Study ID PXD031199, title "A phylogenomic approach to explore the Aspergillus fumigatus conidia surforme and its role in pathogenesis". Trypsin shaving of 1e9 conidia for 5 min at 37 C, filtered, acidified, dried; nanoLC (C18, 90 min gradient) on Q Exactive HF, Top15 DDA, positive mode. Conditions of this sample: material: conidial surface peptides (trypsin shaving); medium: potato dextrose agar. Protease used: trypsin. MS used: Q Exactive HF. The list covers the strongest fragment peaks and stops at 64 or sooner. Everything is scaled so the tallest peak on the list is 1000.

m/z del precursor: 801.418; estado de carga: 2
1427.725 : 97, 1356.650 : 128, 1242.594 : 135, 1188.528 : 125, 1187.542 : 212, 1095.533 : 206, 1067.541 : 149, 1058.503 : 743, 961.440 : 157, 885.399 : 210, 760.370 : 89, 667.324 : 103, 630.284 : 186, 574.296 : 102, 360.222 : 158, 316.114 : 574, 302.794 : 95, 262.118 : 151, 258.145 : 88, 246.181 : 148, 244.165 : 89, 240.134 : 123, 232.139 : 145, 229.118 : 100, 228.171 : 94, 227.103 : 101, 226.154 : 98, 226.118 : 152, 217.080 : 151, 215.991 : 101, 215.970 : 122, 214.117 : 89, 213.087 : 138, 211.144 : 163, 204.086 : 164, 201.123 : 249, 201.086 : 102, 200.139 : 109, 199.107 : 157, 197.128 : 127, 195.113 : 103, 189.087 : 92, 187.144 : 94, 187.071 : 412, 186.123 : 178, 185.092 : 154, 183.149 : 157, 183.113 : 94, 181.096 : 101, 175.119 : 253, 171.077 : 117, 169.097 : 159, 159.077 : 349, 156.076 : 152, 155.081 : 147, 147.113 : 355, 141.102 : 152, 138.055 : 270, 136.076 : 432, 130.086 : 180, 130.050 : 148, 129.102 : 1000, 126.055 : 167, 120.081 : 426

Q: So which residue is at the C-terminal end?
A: Lysine, symbol K.

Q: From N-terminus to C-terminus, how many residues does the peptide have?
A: Number of residues: 14.

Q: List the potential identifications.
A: SEEQRPGTPLFNVK
ID confidence: 99%

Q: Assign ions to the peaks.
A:
- 120.081: imm F
- 129.102: y1-H2O
- 130.086: y1-NH3
- 147.113: y1
- 189.087: a2
- 217.080: b2
- 228.171: y2-H2O
- 246.181: y2
- 360.222: y3
- 630.284: b5
- 885.399: b8
- 1067.541: a10
- 1095.533: b10
- 1242.594: b11
- 1356.650: b12

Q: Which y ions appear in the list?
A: y1, y2 and y3.

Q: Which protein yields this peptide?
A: Elongation factor 2 (IFM46972_04705, A0A8H3RXQ3, Aspergillus udagawae), residues 812 to 825 (shared; other genes: 3).

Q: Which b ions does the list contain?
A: b2, b5, b8, b10, b11 and b12.

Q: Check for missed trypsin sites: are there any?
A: No.